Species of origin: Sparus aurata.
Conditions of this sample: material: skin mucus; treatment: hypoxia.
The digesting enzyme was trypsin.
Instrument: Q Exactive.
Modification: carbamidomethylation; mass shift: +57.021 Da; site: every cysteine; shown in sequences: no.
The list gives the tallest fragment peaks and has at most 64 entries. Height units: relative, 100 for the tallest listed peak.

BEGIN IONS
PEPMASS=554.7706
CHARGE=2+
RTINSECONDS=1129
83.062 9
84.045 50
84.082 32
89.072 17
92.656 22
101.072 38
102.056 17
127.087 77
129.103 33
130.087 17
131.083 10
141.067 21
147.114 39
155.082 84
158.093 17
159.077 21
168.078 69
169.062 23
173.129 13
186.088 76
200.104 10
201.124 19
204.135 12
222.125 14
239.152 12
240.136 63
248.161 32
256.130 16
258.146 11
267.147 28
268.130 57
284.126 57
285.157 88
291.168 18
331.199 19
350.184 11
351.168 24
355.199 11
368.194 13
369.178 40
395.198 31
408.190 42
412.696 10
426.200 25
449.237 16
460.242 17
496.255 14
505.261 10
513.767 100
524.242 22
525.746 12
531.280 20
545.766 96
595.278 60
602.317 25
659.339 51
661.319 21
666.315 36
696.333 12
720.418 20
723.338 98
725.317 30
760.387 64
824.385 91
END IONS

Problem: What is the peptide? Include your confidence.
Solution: QGVTGAAEM[Oxidation]TK - 99%

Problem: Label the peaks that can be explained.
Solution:
imm. E-H2O: 84.045
imm. K-NH3: 84.082
a1: 101.072
imm. E: 102.056
y1-H2O: 129.103
y1-NH3: 130.087
internal TG-CO: 131.083
internal TG-H2O: 141.067
y1: 147.114
a2: 158.093
internal TG: 159.077
b2-H2O: 168.078
b2-NH3: 169.062
internal VT-CO: 173.129
b2: 186.088
internal GAA: 200.104
internal VT: 201.124
internal GVT-H2O: 240.136
y2: 248.161
internal GVT: 258.146
b3-H2O: 267.147
b3-NH3: 268.130
b3: 285.157
y3-CH4SO: 331.199
b4-H2O: 368.194
b4-NH3: 369.178
y3: 395.198
y8(2+): 412.696
b5-NH3: 426.200
y4-CH4SO: 460.242
b6-H2O: 496.255
y4: 524.242
y5-CH4SO: 531.280
prec-H2O(2+): 545.766
y5: 595.278
y6-CH4SO: 602.317
y7-CH4SO: 659.339
y6: 666.315
b8-H2O: 696.333
y7: 723.338
y8-CH4SO: 760.387
y8: 824.385
Apparently also in the isolation window: GPEVEM[Oxidation]SASGK, 2+, precursor 554.25. Ions: b2 155.082, y2 204.135, b3 284.126, y3 291.168, y5 449.237, y7 725.317